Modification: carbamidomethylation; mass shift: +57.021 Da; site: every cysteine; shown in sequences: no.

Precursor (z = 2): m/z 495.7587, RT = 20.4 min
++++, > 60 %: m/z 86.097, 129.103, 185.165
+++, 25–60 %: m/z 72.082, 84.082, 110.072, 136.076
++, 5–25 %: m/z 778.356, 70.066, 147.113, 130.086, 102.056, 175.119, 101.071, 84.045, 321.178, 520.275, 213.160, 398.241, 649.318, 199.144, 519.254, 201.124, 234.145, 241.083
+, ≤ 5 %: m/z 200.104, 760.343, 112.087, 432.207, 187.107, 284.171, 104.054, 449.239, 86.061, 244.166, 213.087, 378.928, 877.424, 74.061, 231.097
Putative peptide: LVEEAQSSK - near certain
PTMs: none; Calculated monoisotopic mass: 989.5029 Da; Matched intensity: 76%; Cleavages seen: 8 of 8; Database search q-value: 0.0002; Neutral mass: 989.503 Da; Order not fixed by the main ion series: none
Annotation: V immonium 72.082, E-H2O immonium 84.045, K-NH3 immonium 84.082, L/I immonium 86.097, Q immonium 101.071, E immonium 102.056, y1-H2O 129.103, y1-NH3 130.086, y1 147.113, a2 185.165, AQ internal 200.104, b2 213.160, y2 234.145, y3 321.178, y4-NH3 432.207, y4 449.239, y5 520.275, y6 649.318, y7-H2O 760.343, y7 778.356, y8 877.424

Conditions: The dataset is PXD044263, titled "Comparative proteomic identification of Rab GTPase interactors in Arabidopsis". Sample species: Arabidopsis thaliana. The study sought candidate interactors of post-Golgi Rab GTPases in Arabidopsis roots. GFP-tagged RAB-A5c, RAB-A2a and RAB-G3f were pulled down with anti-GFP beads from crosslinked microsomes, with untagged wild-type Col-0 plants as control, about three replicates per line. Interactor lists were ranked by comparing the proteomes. Sample conditions: strain: Col-0; material: roots; treatment: naphthyl acetic acid; dose: 5 µM; time: 3 days after treatment (17 days growth); medium: 0.3x Murashige and Skoog, 1% sucrose, liquid; extract: anti-GFP co-immunoprecipitation of crosslinked microsomes. Digestion was done with trypsin. The spectra were recorded on Q Exactive.